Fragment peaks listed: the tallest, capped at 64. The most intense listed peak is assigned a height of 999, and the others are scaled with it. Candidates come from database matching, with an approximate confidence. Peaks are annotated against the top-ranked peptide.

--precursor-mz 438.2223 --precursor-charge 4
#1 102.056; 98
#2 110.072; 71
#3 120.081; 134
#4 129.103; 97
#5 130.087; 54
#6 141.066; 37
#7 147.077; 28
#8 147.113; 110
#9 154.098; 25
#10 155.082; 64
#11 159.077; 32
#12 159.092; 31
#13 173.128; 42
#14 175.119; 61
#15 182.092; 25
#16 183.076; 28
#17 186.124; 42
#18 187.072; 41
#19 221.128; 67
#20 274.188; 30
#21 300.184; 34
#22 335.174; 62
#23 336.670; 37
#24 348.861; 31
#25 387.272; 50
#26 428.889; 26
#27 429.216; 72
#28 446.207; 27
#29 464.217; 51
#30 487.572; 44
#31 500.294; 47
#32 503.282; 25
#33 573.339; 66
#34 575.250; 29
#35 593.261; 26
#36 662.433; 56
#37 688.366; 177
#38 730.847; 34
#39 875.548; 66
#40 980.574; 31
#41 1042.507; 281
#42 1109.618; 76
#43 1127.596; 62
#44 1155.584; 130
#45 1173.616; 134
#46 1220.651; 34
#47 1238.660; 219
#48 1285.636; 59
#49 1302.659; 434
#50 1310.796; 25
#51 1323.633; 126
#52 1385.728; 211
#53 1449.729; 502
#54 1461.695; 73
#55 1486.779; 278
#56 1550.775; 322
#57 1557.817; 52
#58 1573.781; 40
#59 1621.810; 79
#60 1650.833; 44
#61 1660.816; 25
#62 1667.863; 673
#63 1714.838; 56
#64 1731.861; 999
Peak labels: 102.056 immonium E, 120.081 immonium F, 175.119 y1, 182.092 b2-H2O, 183.076 b2-NH3, 348.861 y8+++, 980.574 y8-CH4SO, 1109.618 y9-CH4SO, 1173.616 y9, 1238.660 y10-CH4SO, 1285.636 y10-NH3, 1302.659 y10, 1385.728 y11-CH4SO, 1449.729 y11, 1486.779 y12-CH4SO, 1550.775 y12, 1557.817 y13-CH4SO, 1621.810 y13
Match: QATFEEM[+15.9949]IARRPER (very high)
Modified residues: oxidation on M7
Elemental formula: C73H120N24O24S
Theoretical neutral mass: 1748.8628 Da
Mass error: -1.5 ppm
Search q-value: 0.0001
Protein match: Large ribosomal subunit protein uL13 (rplM, P0AA12)
Residues: 86-99

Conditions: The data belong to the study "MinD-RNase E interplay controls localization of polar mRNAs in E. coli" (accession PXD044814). The biological source of the sample is Escherichia coli. Cleavage enzyme: trypsin. Source instrument: Q Exactive Plus. Processing: isotope clusters collapsed and converted to charge 1; other peaks left as measured.